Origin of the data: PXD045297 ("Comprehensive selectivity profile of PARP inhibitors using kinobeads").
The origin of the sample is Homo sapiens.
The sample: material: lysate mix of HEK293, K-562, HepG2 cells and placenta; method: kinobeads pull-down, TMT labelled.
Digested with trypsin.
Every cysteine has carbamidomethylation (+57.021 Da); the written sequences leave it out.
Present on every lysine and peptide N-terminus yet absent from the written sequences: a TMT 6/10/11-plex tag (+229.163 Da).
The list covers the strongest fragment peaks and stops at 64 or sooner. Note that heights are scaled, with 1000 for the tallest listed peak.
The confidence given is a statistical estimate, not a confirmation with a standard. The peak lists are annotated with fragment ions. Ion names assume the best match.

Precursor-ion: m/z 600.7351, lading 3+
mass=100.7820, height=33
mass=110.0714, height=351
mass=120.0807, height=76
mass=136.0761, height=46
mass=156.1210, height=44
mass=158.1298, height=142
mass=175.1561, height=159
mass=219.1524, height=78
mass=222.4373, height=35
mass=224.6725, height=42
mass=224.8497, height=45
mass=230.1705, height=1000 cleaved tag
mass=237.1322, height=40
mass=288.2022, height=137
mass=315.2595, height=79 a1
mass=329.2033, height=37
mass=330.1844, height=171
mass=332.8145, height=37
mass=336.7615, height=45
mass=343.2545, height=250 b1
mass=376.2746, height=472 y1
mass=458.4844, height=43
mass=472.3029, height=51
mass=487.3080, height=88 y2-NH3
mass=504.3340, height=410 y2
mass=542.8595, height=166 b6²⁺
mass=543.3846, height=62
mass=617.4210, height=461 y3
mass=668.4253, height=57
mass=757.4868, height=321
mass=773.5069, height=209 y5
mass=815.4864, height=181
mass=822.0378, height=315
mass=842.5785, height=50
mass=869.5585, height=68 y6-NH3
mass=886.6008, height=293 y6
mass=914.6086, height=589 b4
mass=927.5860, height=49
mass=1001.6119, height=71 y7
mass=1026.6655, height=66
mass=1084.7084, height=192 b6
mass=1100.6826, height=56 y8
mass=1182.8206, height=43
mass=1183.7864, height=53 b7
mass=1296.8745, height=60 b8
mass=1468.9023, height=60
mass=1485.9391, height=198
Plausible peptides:
* LKVDLGVLQK [0.99]
Modified residues: only the fixed ones | Mass error: -1.0 ppm | Bonds covered: 9 of 9 | Taxon: Homo sapiens | Precursor neutral mass: 1799.183 Da | Order not shown by the fragments: none